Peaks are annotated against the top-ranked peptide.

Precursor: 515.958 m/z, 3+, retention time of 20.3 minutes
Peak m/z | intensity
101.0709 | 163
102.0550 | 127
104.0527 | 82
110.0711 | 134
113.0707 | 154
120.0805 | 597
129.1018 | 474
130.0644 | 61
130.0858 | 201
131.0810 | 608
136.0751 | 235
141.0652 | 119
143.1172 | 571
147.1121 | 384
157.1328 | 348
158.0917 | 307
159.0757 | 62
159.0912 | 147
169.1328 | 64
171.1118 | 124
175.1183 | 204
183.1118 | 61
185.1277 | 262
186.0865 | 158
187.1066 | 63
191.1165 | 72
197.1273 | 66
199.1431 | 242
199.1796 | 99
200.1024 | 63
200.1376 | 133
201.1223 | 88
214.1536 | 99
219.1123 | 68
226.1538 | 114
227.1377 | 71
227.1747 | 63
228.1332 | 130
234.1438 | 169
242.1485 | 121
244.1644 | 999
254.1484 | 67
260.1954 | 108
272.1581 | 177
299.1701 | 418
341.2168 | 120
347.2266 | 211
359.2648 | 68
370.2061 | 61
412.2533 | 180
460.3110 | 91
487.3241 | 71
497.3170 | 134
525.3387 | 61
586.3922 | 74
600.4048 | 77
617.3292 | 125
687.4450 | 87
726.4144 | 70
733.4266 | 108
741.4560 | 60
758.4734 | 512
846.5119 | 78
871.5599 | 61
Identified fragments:
y1	147.1121
y2	260.1954
y3	359.2648
y4	487.3241
y4(2+)	244.1644
y5	600.4048
y7	758.4734
b2	171.1118
b3	299.1701
b4	370.2061
y1-18	129.1018
y1-17	130.0858
a2	143.1172
int SAI-18	254.1484
int SAI	272.1581
int IQV	341.2168
int AIQV	412.2533
imm(Q)	101.0709
imm(F)	120.0805
Rank 1: AVQAFVDGSAIQVLK
Match confidence: 0.99
Chemical formula: C70H116N18O21
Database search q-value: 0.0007
Species: Homo sapiens
Neutral mass: 1544.852 Da
Residues the ladder does not order: A1-V2, F5-G8, S9-A10

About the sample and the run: Cleavage enzyme: trypsin. Acquired on Q Exactive HF with HCD.